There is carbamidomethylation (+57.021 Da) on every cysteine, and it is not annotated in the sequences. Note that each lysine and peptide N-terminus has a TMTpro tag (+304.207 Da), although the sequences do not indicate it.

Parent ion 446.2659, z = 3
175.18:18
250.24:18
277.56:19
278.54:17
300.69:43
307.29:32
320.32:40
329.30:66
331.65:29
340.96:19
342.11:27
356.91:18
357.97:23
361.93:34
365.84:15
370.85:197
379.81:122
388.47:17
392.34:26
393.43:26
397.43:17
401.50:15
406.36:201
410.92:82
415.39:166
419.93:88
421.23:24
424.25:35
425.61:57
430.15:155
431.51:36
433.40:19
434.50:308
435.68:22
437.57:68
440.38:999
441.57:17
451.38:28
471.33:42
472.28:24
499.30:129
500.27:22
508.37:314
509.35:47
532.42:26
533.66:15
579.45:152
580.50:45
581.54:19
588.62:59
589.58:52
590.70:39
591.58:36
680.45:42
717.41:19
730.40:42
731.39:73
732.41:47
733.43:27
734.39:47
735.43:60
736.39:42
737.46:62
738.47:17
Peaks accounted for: b(4) 2+ at 329.30, b(5)-H2O 2+ at 370.85, b(5) 2+ at 379.81, b(6)-H2O 2+ at 406.36, y(6)-H2O 2+ at 410.92, b(6) 2+ at 415.39, y(6) 2+ at 419.93, precursor-H2O 3+ at 440.38, y(1) at 451.38, a(2) at 471.33, b(2) at 499.30, b(2) 13C at 500.27, y(2) at 508.37, y(2) 13C at 509.35, y(3) at 579.45, y(3) 13C at 580.50, y(4) at 680.45, y(5) at 737.46, y(5) 13C at 738.47
Suggested sequence: GHTGTAGK [0.99]
Mods: only the fixed ones
Elemental formula: C45[13C]14H99N13[15N]4O17
Precursor mass error: +0.2 ppm
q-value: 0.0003
Source protein: Angiopoietin-1 (Angpt1, O35460)
Organism: Rattus norvegicus
Order not fixed by the main ion series: G1-H2

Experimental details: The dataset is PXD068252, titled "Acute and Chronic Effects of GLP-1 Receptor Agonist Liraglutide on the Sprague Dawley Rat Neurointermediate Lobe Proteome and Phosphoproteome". organism=Rattus norvegicus. Recorded for this sample: material: neurointermediate lobe of pituitary; strain: Sprague Dawley; fraction: 12. Proteolysis: trypsin. Acquisition: CID on Orbitrap Fusion Lumos. MS2 resolution: low (0.5 m/z tolerance).